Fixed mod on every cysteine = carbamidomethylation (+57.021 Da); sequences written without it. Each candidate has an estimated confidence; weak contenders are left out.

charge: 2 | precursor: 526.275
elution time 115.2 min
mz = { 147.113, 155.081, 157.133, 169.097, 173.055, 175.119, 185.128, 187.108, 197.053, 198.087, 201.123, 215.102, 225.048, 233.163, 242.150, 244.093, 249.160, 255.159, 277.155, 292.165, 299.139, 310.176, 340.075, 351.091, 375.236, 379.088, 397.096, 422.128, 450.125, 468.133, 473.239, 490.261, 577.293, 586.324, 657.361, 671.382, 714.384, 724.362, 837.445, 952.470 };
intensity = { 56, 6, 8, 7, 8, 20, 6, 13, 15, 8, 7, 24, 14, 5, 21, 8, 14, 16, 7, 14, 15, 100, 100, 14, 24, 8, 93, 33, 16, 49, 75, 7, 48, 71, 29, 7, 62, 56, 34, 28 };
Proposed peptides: {"VDLFSDLSR": "99%"}
Mods: none
Chemical formula: C46H74N12O16
Monoisotopic mass: 1050.5346 Da
Intensity explained: 37%
Backbone bonds with an ion: 7 of 8
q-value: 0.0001
Neutral mass: 1050.535 Da
Order not shown by the fragments: L7-S8
Annotation: 175.12 = y1, 375.24 = y3, 490.26 = y4, 577.29 = y5, 724.36 = y6, 837.45 = y7, 952.47 = y8, 215.10 = b2, 473.24 = y4-NH3, 310.18 = b3-H2O, 187.11 = a2

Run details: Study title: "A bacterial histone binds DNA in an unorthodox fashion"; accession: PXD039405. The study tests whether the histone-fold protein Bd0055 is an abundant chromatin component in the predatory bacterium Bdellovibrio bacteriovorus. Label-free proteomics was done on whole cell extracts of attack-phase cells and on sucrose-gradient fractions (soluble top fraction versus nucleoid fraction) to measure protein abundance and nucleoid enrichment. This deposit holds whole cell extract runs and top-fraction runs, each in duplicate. Sample conditions: organism: Bdellovibrio bacteriovorus; material: cells; extract: whole cell extract; method: Q Exactive, HCD, 120 min gradient. Protein digestion was performed with trypsin. Fragmentation by HCD.